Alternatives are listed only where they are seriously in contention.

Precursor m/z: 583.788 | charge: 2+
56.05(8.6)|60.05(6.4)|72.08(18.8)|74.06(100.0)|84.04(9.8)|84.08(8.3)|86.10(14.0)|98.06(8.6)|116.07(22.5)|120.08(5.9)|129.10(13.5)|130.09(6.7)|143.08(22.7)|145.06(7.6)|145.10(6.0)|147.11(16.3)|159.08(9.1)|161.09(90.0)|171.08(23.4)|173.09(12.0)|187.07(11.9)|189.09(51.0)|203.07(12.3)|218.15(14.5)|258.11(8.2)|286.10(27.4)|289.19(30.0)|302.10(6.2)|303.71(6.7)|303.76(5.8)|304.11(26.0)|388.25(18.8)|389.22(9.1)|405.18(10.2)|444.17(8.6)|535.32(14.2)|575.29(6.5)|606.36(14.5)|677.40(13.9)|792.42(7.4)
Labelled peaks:
  147.11 y1 +K
  792.42 y7
  203.07 b2 +DS
  304.11 b3 +T
  129.10 y1-H2O
  130.09 y1-NH3
  286.10 b3-H2O
  60.05 Imm-S
  74.06 Imm-T
  84.04 Imm-Q-NH3
  84.08 Imm-K-NH3
  86.10 Imm-L/I
  120.08 Imm-F
First choice: DSTAALQADFK (0.90)
From protein: TraC-F-type conjugal transfer protein (FTRO_0090260, A0A3F3H1D8)
Organism: Fructobacillus tropaeoli
Precursor neutral mass: 1165.561 Da
Order taken from the database: D1-S2, A5-F10

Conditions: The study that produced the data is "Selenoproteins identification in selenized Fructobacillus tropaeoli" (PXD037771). The sample was sourced from Fructobacillus tropaeoli. The sample: strain: CRL 2034; material: cell-free extract; medium: MRSf; time: 24 h growth; extract: size-exclusion chromatography selenium peak fraction, trypsin digest. The proteins had been digested by trypsin. Precursors were fragmented using HCD; instrument: Q Exactive HF.